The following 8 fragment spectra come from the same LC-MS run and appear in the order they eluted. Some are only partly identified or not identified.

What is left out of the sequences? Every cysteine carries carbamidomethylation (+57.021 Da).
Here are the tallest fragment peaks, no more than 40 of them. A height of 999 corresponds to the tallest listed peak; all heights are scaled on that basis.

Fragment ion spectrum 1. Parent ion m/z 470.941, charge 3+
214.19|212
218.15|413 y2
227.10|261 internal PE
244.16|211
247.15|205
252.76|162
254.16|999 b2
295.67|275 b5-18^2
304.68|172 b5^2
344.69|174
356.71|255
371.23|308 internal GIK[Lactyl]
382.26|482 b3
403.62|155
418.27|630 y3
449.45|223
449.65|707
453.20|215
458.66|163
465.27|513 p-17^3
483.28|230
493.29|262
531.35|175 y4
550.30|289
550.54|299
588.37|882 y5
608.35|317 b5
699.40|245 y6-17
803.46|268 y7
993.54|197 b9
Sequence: RPKPESQGIK[Lactyl]AK
Match confidence: 75%
Other contenders: another sequence or form, probability 25%

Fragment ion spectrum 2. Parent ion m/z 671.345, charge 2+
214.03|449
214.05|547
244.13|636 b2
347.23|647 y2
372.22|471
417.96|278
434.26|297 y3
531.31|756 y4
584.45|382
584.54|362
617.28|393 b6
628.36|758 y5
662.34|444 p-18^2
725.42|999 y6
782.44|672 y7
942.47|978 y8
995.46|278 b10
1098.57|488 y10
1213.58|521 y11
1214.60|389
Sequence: KDGVCGPPPSK[Lactyl]K
Match confidence: 75%
Other contenders: another sequence or form, probability 25%

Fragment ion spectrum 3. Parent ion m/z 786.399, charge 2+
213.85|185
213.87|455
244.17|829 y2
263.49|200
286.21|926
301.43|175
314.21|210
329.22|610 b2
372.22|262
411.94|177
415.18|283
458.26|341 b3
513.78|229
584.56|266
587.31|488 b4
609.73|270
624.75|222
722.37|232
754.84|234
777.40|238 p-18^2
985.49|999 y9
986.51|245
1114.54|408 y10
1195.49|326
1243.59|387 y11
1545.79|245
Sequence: K[Lactyl]KEEPSQNDISPK
Match confidence: 25%
Other contenders: KK[Lactyl]EEPSQNDISPK, probability 15%; another sequence or form, probability 60%
Too few site-determining ions to place the modification firmly.

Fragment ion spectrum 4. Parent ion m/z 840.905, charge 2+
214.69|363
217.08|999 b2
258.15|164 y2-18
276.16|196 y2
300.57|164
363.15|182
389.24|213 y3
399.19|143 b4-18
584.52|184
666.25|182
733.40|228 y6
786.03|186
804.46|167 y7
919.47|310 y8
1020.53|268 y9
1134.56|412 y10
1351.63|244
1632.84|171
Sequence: SEISENTDASGK[Lactyl]IEK isolated at M+1
Match confidence: 90%

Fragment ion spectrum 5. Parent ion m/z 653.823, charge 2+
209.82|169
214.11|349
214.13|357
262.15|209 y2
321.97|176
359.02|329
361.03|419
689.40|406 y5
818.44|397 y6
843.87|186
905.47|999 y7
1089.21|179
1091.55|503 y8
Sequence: NTWSENK[Lactyl]LSR
Match confidence: 75%
Other contenders: another sequence or form, probability 25%

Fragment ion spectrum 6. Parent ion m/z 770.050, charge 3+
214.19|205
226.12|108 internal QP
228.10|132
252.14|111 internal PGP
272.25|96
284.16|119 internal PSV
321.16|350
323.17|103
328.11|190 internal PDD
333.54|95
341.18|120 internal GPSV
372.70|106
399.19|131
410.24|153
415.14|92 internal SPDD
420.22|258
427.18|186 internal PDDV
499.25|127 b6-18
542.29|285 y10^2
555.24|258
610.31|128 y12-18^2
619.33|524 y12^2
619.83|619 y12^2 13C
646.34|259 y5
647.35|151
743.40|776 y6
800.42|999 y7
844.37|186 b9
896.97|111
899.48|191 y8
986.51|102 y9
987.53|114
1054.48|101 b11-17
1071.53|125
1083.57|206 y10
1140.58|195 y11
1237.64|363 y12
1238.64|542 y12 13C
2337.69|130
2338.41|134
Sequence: ALSGTSPDDVQPGPSVGPPSK[Lactyl]DK
Match confidence: 35%
Other contenders: another sequence or form, probability 65%

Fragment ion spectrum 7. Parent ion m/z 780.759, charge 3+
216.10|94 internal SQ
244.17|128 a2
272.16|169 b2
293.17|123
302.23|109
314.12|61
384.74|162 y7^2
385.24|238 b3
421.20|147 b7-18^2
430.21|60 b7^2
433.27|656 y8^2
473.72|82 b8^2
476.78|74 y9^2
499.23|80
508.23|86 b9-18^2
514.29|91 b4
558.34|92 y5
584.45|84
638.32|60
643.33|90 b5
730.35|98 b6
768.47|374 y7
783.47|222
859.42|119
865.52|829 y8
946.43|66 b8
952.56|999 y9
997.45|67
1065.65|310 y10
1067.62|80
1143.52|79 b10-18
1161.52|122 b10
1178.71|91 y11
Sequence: K[Lactyl]ALEESESSQLISPPLAQAIR isolated at M+1
Match confidence: 90%

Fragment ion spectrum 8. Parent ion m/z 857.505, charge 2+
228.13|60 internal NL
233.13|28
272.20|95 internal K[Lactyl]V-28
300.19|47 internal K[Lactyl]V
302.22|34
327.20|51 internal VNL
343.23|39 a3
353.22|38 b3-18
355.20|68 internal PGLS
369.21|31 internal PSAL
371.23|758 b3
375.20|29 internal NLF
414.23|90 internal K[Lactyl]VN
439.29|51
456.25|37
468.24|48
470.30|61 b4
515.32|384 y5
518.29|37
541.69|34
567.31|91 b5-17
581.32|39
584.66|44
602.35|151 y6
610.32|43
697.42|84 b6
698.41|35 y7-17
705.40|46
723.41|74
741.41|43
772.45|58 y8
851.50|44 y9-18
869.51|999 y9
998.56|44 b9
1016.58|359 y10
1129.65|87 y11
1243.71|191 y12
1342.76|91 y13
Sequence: GLK[Lactyl]VNLFPGLSPSALK isolated at M+1
Match confidence: 90%

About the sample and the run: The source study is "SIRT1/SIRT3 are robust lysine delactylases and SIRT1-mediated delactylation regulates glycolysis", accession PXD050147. Source species: Homo sapiens. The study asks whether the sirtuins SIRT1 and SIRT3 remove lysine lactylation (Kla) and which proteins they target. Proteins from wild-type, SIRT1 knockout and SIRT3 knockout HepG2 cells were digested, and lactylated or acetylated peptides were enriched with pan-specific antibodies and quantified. Sample details: strain: HepG2; material: cells; health: hepatoblastoma; genotype: SIRT1 knockout; extract: lysine lactylation peptide enrichment (pan anti-Kla). Cleaved with trypsin. Acquisition details: instrument Q Exactive HF, fragmentation HCD.